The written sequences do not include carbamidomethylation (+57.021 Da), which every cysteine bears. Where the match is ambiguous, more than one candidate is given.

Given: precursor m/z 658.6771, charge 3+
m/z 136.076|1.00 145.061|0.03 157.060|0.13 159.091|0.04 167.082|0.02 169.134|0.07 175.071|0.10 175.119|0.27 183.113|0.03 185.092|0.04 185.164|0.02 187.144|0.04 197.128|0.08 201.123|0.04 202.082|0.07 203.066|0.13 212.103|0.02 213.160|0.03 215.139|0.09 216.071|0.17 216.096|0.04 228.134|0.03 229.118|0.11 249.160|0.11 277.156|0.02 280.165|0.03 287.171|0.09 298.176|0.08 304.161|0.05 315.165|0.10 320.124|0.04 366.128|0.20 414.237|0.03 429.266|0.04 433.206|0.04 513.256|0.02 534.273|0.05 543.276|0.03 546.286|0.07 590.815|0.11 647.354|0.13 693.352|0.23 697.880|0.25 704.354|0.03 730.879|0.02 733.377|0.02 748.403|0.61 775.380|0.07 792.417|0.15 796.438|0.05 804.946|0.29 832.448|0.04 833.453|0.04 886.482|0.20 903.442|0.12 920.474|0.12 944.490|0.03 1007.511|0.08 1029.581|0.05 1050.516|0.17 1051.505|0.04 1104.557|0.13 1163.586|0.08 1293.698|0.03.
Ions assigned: 136.076 is immonium Y, 175.071 is a2+, 175.119 is y1+, 187.144 is internal-LT-CO, 197.128 is internal-LT-H2O, 203.066 is b2+, 215.139 is internal-LT, 249.160 is internal-YL-CO, 277.156 is internal-YL, 304.161 is y2+, 366.128 is b3+, 534.273 is y8++, 590.815 is y9++, 647.354 is y10++, 697.880 is y11++, 704.354 is y5-NH3+, 748.403 is y12++, 775.380 is y6-NH3+, 792.417 is y6+, 796.438 is y13-NH3++, 804.946 is y13++, 886.482 is y14++, 903.442 is y7-NH3+, 920.474 is y7+, 1050.516 is y8-NH3+, 1163.586 is y9-NH3+, 1293.698 is y10+
Candidate: SDYLTTLLFQANRFER
Reliability: 0.99
Other candidates: none
Molecular formula: C89H136N24O27; Monoisotopic mass: 1973.0007 Da; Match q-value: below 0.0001; Protein match: Cell division protein DivIB (divIB, A0AAX1K0R0); Residues: 153-168; Taxon: Streptococcus mutans; Observed mass: 1973.009 Da; Order not fixed by the main ion series: S1-D2, A11-F14
Probably co-isolated: SGGLVEVLNPSQVFLEER, charge 3, m/z 658.35; its peaks: 145.061 is b2+, 202.082 is b3+, 315.165 is b4+, 414.237 is b5+, 433.206 is y3+, 543.276 is b6+, 546.286 is y4+, 693.352 is y5+, 1007.511 is y8+

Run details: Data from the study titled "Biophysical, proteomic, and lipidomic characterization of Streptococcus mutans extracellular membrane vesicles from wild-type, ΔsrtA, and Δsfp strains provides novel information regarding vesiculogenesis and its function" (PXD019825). The material is from Streptococcus mutans serotype C. Sample conditions: material: cytoplasmic membrane; medium: Terleckyj defined medium; genotype: srtA deletion. The digestion used trypsin. Instrument used: Q Exactive HF.